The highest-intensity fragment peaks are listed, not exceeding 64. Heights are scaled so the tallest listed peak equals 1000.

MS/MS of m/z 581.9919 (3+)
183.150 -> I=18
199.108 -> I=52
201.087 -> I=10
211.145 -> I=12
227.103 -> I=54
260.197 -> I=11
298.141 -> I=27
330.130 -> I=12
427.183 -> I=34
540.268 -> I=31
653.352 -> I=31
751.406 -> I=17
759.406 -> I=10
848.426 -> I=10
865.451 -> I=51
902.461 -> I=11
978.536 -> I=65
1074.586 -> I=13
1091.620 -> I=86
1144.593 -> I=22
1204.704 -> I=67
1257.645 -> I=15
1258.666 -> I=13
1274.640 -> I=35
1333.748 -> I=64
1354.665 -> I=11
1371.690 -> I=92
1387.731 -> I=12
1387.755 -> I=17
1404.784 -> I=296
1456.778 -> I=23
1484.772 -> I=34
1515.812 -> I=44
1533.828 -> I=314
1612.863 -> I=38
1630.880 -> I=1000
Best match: unidentified
Measured neutral mass: 1742.954 Da

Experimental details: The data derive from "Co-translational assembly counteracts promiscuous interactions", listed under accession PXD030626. The sample was obtained from Saccharomyces cerevisiae. Conditions of this sample: material: affinity pull-down eluate. Proteins were subjected to digestion with trypsin. Data acquired on Orbitrap Fusion Lumos. Where isotope peaks gave a fragment's charge, it was converted to its singly charged m/z.